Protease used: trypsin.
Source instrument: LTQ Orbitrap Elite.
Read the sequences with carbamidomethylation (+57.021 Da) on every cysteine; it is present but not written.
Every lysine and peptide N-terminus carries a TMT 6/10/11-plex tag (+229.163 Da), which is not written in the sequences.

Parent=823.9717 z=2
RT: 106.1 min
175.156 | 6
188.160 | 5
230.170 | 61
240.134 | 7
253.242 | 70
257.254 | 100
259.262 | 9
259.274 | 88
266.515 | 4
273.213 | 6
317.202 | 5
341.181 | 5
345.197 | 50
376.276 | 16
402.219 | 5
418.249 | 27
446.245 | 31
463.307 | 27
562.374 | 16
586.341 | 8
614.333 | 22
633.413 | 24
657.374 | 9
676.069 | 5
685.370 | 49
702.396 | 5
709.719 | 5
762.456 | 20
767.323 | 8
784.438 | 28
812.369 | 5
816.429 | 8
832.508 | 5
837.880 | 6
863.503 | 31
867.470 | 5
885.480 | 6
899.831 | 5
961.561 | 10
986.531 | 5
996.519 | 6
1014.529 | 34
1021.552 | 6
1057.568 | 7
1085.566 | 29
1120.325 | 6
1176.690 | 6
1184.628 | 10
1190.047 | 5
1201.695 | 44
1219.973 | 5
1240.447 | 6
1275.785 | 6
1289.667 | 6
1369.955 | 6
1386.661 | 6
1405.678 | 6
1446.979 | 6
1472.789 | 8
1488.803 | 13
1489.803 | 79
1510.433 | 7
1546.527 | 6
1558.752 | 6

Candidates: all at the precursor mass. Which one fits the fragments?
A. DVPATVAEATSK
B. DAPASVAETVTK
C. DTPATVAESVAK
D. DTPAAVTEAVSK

Best fit: D

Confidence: 99%
Fragment assignments:
cleaved tag	230.17
b1	345.20
b5	685.37
y10	1201.70
b8	1014.53
y6	863.50
b2	446.25
b9	1085.57
b6	784.44
y2	463.31
a2	418.25
y4	633.41
b4	614.33
y5	762.46
y3	562.37
y1	376.28
b10	1184.63
a5	657.37
a4	586.34
a9	1057.57
internal-PAA	240.13
b7	885.48
b8-H2O	996.52
a8	986.53
b7-H2O	867.47
internal-TPAA	341.18
a1	317.20